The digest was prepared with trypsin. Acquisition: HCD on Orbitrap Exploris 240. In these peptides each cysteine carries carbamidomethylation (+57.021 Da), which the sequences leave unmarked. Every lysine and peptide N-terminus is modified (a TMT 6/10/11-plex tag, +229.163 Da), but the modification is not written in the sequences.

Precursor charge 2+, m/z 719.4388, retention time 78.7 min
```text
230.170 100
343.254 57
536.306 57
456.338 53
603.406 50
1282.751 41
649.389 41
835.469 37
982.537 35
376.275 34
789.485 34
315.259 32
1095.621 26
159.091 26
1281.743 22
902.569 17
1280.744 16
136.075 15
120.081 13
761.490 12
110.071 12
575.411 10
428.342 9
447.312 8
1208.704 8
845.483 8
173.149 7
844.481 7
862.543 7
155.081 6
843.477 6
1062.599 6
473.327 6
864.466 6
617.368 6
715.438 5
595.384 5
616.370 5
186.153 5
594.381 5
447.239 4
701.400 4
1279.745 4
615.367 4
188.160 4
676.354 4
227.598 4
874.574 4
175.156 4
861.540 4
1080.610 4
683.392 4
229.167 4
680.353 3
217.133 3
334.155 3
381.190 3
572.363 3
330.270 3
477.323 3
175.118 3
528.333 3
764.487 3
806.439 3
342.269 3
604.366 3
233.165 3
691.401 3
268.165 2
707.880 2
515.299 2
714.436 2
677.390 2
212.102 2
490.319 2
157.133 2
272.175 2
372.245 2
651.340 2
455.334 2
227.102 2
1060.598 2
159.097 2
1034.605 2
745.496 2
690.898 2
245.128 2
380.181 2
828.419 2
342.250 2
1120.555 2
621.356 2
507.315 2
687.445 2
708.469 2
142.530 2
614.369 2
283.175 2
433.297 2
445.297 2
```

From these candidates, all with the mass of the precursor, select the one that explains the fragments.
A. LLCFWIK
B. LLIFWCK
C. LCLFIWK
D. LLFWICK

D fits best.

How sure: near certain
Marked peaks: whole tag (230.170), b1 (343.254), y2 (536.306), b2 (456.338), b3 (603.406), y3 (649.389), y4 (835.469), y5 (982.537), y1 (376.275), b4 (789.485), a1 (315.259), y6 (1095.621), imm W (159.091), b5 (902.569), imm F (120.081), a4 (761.490), a3 (575.411), a2 (428.342), b6 (1062.599), int. LFW (447.239), a5 (874.574), int. FW (334.155), a6 (1034.605)